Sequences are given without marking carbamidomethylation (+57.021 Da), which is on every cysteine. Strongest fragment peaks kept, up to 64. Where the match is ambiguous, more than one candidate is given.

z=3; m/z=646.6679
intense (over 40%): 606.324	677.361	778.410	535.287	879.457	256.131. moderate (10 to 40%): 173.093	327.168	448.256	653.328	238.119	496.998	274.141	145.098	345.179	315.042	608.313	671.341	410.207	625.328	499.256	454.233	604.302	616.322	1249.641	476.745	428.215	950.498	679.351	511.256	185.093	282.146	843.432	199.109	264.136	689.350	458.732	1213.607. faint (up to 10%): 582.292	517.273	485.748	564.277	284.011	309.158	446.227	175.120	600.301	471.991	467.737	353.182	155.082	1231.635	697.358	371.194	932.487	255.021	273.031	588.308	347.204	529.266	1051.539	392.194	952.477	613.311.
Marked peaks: 175.120: y_1 +R; 347.204: y_3 +TA; 448.256: y_4 +T; 535.287: y_5 +S; 606.324: y_6 +A; 677.361: y_7 +A; 778.410: y_8 +T; 879.457: y_9 +T; 950.498: y_10 +A; 1051.539: y_11 +T; 1249.641: y_13 +PT; 625.328: y_13^2+; 173.093: b_2 +AT; 274.141: b_3 +T; 345.179: b_4 +A; 446.227: b_5 +T; 689.350: b_8 +TAA; 517.273: y_5-H2O; 588.308: y_6-H2O; 932.487: y_10-H2O; 1231.635: y_13-H2O; 616.322: y_13-H2O^2+; 155.082: b_2-H2O; 256.131: b_3-H2O; 327.168: b_4-H2O; 428.215: b_5-H2O; 529.266: b_6-H2O; 600.301: b_7-H2O; 671.341: b_8-H2O; 145.098: a_2; 199.109: PT internal; 371.194: APTT internal
Leading candidate: ATTATTAAPTTATTAASTTAR
Probability: 99%
Calculated mass: 1936.9702 Da; Share of listed intensity explained: 67%; Taxon: Homo sapiens; Order taken from the database: A1-T2, T6-A8, P9-T10, T19-A20

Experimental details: Sample source (organism): Homo sapiens. Fragmentation technique: HCD.